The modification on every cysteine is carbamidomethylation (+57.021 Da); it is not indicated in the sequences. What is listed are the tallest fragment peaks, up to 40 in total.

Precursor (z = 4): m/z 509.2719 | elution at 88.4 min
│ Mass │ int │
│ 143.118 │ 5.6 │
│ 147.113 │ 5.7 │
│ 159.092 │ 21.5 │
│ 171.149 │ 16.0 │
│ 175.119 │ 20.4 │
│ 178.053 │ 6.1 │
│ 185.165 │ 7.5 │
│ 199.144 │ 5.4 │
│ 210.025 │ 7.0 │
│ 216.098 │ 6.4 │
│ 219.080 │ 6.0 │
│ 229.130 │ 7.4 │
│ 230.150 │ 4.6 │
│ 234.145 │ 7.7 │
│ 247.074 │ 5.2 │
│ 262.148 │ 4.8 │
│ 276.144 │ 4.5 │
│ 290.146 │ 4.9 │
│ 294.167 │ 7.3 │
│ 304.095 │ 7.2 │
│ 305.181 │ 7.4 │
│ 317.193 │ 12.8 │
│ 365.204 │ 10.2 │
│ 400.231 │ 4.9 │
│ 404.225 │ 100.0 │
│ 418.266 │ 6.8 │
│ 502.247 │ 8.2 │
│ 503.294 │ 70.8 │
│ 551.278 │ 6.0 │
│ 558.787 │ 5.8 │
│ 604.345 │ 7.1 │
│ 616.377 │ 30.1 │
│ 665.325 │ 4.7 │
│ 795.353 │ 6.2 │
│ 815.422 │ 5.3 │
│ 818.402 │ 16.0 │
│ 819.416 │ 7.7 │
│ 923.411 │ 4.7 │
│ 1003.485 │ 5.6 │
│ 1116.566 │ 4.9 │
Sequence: TKKGDAVDMGLSSQLVSAAR, probable
Mods: none | Precursor mass error: +0.5 ppm | Share of listed intensity explained: 62% | Protein: Uncharacterized protein (LtaPh_2612500, A0A640KK99) | Protein positions: 239-258 | Organism: Leishmania tarentolae | Residues the ladder does not order: T1-K2, K3-D8, M9-G10, S12-Q14
Ion assignments: y_1 = 175.119, y_3 = 317.193, y_4 = 404.225, y_5 = 503.294, y_6 = 616.377, b_2 = 230.150, b_8 = 815.422, b_10 = 1003.485, b_10++ = 502.247, b_11 = 1116.566, b_11++ = 558.787, y_2-NH3 = 229.130, internal SQ = 216.098, internal DM-CO = 219.080, internal DM = 247.074, internal DMG = 304.095
Probably co-isolated: RHAWEDQWLASK, charge 3, m/z 509.59; its peaks: y_1 = 147.113, y_2 = 234.145, b_2 = 294.167, y_3 = 305.181, b_3 = 365.204, y_4 = 418.266, y_5 = 604.345, b_6 = 795.353, b_7 = 923.411

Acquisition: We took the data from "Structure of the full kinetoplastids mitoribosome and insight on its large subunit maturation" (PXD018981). Species listed for the study: Leishmania tarentolae and Trypanosoma cruzi cruzi. Protein digestion was performed with trypsin. The measurements used Q Exactive as the mass spectrometer and HCD for fragmentation.